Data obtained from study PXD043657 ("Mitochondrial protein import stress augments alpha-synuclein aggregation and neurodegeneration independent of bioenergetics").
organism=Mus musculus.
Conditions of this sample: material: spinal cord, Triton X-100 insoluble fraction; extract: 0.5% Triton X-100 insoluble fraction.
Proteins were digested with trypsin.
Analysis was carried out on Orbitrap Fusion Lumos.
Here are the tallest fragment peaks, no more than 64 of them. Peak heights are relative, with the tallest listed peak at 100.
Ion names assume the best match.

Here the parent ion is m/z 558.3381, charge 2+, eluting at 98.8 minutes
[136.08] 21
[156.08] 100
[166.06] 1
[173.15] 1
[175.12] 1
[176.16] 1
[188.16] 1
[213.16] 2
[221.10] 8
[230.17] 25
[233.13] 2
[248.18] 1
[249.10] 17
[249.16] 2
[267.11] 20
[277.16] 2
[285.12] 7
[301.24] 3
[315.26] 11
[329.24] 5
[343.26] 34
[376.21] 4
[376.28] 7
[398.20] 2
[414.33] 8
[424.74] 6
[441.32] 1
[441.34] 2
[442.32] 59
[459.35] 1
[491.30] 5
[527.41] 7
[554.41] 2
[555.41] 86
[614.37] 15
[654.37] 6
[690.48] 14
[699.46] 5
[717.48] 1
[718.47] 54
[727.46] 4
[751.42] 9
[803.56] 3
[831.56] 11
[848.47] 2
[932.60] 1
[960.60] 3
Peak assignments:
| m/z | ion |
|---|---|
| 156.08 | y1 |
| 555.41 | b3 |
| 442.32 | b2 |
| 718.47 | b4 |
| 343.26 | b1 |
| 230.17 | tag ion |
| 136.08 | Imm-Y |
| 267.11 | y2-H2O |
| 690.48 | a4 |
| 315.26 | a1 |
| 831.56 | b5 |
| 414.33 | a2 |
| 527.41 | a3 |
| 285.12 | y2 |
| 960.60 | b6 |
| 803.56 | a5 |
| 249.16 | internal LY-CO |
| 398.20 | y3 |
| 277.16 | internal LY |
| 213.16 | internal VL |
| 932.60 | a6 |
Rank 1: [+229.1629]-LVLYLEH
How sure: 0.98
Modifications: a TMT 6/10/11-plex tag on the N-terminus
Calculated monoisotopic mass: 1114.6589 Da
Error: +2.4 ppm
Matched intensity: 81%
Protein: Prosaposin (Psap, Q61207)
Specificity: one end was not made by the enzyme
Order not shown by the fragments: none